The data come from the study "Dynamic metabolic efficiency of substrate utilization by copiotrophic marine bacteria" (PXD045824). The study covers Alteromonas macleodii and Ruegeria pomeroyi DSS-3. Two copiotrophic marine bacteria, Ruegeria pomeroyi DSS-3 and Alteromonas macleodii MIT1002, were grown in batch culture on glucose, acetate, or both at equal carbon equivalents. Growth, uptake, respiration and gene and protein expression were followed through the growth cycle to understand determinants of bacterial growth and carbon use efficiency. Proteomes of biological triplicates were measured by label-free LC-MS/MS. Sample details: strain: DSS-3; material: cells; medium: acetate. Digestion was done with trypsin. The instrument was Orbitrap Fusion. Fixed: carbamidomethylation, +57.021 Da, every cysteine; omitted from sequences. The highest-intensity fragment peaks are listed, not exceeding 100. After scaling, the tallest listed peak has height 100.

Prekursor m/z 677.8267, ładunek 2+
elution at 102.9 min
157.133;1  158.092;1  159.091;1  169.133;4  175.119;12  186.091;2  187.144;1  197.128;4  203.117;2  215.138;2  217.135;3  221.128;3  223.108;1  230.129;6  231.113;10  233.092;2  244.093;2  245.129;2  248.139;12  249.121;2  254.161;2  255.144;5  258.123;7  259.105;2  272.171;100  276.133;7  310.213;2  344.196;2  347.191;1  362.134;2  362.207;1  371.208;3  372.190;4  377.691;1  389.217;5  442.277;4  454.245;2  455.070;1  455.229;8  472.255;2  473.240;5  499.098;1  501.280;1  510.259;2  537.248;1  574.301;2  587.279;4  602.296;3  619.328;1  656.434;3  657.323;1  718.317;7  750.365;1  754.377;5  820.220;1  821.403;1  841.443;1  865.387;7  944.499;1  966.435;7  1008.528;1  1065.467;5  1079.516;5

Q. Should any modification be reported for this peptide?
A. The answer is no.

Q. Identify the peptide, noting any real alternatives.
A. QFLTFMAEDPR [firm]

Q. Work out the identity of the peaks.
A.
158.092: y_1-NH3+
175.119: y_1+
187.144: internal LT-CO
197.128: internal LT-H2O
215.138: internal LT
221.128: internal TF-CO
231.113: internal TF-H2O
248.139: a_2+
249.121: internal TF
254.161: y_2-H2O+
255.144: y_2-NH3+
258.123: b_2-H2O+
259.105: b_2-NH3+
272.171: y_2+
276.133: b_2+
344.196: internal FLT-H2O
362.207: internal FLT
371.208: b_3-H2O+
372.190: b_3-NH3+
389.217: b_3+
472.255: b_4-H2O+
473.240: b_4-NH3+
587.279: y_5+
619.328: b_5-H2O+
718.317: y_6+
750.365: b_6-H2O+
821.403: b_7-H2O+
865.387: y_7+
966.435: y_8+
1065.467: b_9-H2O+
1079.516: y_9+

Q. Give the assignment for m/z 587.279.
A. Ion y_5+ is the peak at m/z 587.279: the last 5 residues (AEDPR), charge 1+.